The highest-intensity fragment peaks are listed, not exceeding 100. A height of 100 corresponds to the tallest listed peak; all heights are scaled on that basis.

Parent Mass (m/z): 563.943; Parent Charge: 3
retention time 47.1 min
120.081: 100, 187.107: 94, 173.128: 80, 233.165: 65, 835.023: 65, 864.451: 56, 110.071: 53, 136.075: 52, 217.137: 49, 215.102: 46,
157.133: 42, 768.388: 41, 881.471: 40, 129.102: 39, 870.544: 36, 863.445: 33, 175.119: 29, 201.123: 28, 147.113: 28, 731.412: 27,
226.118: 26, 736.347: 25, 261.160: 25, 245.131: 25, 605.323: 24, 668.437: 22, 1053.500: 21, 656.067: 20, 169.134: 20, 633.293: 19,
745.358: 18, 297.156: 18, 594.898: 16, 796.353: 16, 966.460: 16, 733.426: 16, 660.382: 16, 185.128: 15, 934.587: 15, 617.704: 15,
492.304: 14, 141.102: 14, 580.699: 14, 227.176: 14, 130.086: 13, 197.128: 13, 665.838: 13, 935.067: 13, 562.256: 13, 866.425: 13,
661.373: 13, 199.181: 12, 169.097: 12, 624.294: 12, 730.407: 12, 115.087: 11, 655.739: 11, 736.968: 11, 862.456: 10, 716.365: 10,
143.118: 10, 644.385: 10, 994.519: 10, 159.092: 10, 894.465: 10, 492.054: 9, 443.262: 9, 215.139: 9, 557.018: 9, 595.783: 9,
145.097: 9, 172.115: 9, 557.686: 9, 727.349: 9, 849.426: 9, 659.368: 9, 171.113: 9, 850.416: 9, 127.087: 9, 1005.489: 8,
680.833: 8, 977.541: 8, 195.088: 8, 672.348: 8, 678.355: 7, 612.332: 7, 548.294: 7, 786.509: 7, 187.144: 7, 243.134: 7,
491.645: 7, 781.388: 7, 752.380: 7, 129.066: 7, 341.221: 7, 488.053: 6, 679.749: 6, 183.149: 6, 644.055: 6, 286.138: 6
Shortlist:
* SLELGHSGLYACFHR, 0.99
Formula: C75H112N22O21S
Cleavages seen: 11 of 14
From protein: Ciliary neurotrophic factor receptor subunit alpha (Cntfr, O88507)
Location: 78-92
Taxon: Mus musculus
Stretches of unproven order: S1-L2, C12-H14
Fragment matches:
- 110.071: imm(H)
- 120.081: imm(F)
- 136.075: imm(Y)
- 173.128: a2
- 175.119: y1
- 201.123: b2
- 562.256: y4
- 595.783: y10(2+)
- 624.294: y11(2+)
- 633.293: y5
- 680.833: y12(2+)
- 736.347: y13-H2O(2+)
- 745.358: y13(2+)
- 781.388: b8
- 796.353: y6
- 894.465: b9
- 966.460: y8
- 1053.500: y9

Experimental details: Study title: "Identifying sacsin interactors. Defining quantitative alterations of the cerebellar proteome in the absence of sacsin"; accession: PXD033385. Species in the dataset: Homo sapiens and Mus musculus. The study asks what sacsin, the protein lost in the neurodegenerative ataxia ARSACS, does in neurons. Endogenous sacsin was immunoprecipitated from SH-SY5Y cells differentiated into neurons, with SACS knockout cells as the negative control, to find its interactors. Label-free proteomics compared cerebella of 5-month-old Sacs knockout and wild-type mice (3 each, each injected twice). Sample conditions: strain: C57BL/6; material: cerebellum; genotype: wild type; extract: whole tissue lysate (8 M urea); method: Orbitrap Exploris 480. Proteins were subjected to digestion with trypsin. Fragmentation was done with HCD.